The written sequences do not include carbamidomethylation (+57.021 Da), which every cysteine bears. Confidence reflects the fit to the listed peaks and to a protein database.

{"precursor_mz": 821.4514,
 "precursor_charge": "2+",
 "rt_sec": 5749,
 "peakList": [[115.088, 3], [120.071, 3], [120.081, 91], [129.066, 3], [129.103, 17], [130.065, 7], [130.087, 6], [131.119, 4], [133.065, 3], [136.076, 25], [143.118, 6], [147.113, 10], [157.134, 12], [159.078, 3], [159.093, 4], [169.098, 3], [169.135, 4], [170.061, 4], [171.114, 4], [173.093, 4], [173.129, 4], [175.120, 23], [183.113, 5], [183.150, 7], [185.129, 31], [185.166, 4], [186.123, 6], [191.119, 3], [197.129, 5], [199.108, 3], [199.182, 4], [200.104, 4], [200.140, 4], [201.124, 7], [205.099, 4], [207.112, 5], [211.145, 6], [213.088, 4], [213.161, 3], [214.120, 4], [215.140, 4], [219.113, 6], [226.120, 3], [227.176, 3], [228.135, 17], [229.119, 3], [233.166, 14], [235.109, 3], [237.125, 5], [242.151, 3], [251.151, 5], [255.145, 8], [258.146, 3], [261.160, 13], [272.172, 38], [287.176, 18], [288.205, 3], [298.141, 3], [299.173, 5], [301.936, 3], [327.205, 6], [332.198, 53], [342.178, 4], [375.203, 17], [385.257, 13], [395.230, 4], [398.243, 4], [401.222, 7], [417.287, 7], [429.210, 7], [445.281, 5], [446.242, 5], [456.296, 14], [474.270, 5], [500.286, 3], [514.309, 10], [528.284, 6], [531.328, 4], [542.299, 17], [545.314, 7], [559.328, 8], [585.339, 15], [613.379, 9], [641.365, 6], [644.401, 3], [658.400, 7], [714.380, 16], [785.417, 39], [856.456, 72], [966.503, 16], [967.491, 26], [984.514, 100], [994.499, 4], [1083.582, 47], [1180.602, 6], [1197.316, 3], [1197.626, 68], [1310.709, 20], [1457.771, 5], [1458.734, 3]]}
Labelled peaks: 175.120 -> y(1), 272.172 -> y(2), 385.257 -> y(3), 456.296 -> y(4), 585.339 -> y(5), 714.380 -> y(6), 785.417 -> y(7), 856.456 -> y(8), 984.514 -> y(9), 1083.582 -> y(10), 542.299 -> y(10)^2+, 1197.626 -> y(11), 1310.709 -> y(12), 1457.771 -> y(13), 185.129 -> b(2), 332.198 -> b(3), 445.281 -> b(4), 559.328 -> b(5), 658.400 -> b(6), 255.145 -> y(2)-NH3, 966.503 -> y(9)-H2O, 967.491 -> y(9)-NH3, 1180.602 -> y(11)-NH3, 641.365 -> b(6)-NH3, 157.134 -> a(2), 417.287 -> a(4), 531.328 -> a(5), 183.150 -> int(LP-CO), 186.123 -> int(NV-CO), 191.119 -> int(AF-CO), 200.104 -> int(QA), 200.140 -> int(LN-CO), 211.145 -> int(LP), 214.120 -> int(NV), 219.113 -> int(AF), 228.135 -> int(LN), 233.166 -> int(FL-CO), 261.160 -> int(FL), 299.173 -> int(VQA), 327.205 -> int(LNV), 342.178 -> int(NVQ), 375.203 -> int(FLN), 446.242 -> int(AFLN), 474.270 -> int(FLNV), 120.081 -> imm F
Best candidate: LAFLNVQAAEEALPR
Chance of being right: 0.99
Alternative assignments: none found
PTMs: none; Bond coverage: 13 of 14; Protein: Glycerol-3-phosphate dehydrogenase, mitochondrial (GPD2, P43304); Position in protein: 558-572; Protein's organism: Homo sapiens; Measured neutral mass: 1640.888 Da; Residues the ladder does not order: L1-A2

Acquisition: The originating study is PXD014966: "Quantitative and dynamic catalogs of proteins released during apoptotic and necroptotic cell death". This sample is of Homo sapiens origin. Recorded for this sample: time: 3 h; method: label-free. The protease here was trypsin. Tandem mass spectra were obtained by HCD.